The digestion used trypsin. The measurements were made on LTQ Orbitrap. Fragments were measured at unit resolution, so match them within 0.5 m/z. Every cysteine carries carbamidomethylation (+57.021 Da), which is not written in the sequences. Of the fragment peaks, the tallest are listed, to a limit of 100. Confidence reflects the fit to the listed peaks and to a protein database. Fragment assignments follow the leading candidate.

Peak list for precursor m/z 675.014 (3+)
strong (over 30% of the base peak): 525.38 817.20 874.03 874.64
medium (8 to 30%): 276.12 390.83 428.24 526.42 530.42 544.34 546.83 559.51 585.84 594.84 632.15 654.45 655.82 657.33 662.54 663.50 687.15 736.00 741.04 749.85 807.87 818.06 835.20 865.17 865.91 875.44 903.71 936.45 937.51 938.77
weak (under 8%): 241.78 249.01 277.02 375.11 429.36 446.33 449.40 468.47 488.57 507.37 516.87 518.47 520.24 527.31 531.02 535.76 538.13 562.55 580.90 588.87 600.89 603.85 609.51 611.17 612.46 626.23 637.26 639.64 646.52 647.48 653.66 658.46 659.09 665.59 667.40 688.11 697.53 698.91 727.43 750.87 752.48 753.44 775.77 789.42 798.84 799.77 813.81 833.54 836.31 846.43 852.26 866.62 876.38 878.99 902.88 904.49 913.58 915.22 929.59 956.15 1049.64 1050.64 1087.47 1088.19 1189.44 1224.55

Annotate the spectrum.
428.24 (y4), 835.20 (y7), 936.45 (y8), 1049.64 (y9), 687.15 (y11++), 817.20 (y13++), 874.64 (y14++), 276.12 (b2), 1087.47 (b8), 544.34 (b8++), 594.84 (b9++), 749.85 (b11++), 903.71 (b14++), 654.45 (y6-H2O), 807.87 (y13-H2O++), 585.84 (b9-H2O++), 741.04 (b11-H2O++), 525.38 (y5 or y9++), 938.77 (y15++ or b15++), 429.36 (y4 M+1), 836.31 (y7 M+1), 937.51 (y8 M+1)

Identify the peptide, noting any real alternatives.
FQDPYHWLTYFPPLAK
How sure: firm

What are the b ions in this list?
b2, b8, b9, b11 and b14.